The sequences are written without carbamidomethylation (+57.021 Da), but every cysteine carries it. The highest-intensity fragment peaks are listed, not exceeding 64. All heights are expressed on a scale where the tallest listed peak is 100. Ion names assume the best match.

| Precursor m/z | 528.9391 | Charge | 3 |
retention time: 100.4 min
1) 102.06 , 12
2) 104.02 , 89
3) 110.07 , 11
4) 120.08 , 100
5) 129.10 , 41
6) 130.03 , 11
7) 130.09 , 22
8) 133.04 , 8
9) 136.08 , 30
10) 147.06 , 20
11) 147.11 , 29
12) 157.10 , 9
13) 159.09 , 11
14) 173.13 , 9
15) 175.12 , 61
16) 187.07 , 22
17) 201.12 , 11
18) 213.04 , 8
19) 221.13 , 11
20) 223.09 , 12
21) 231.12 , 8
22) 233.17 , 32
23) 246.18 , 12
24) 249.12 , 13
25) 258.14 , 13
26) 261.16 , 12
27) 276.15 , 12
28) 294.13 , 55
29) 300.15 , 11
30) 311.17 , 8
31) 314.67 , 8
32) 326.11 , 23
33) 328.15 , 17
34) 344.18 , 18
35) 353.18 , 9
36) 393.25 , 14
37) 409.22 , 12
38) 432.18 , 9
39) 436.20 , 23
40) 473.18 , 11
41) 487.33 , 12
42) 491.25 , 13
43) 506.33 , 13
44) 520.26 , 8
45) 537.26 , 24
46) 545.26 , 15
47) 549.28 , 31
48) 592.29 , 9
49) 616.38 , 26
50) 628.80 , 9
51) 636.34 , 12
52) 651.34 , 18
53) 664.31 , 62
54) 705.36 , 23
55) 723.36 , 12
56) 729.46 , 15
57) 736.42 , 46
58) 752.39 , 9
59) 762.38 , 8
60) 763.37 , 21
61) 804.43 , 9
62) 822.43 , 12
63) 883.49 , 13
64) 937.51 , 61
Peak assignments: {"175.12": "y1+", "436.20": "y3+", "549.28": "y4+", "664.31": "y5+", "763.37": "y6+", "537.26": "b5+", "636.34": "b6+", "723.36": "b7+", "822.43": "b8+", "705.36": "b7-H2O+", "804.43": "b8-H2O+", "311.17": "internal PNV", "133.04": "immonium C(cam)"}
Ranked matches:
1. (fo)-VPTPNVSVVDLTCR | 85%
PTMs: formylation on the N-terminus
Formula: C67H113N19O23S
Theoretical neutral mass: 1583.7977 Da
Mass error: -1.4 ppm
Neutral mass: 1583.795 Da

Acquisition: The biological material was derived from Mus musculus. Sample details: genotype: wild type; material: skeletal muscle; extract: integral membrane fraction (carbonate-extracted); time: adult. Proteolysis was carried out with trypsin.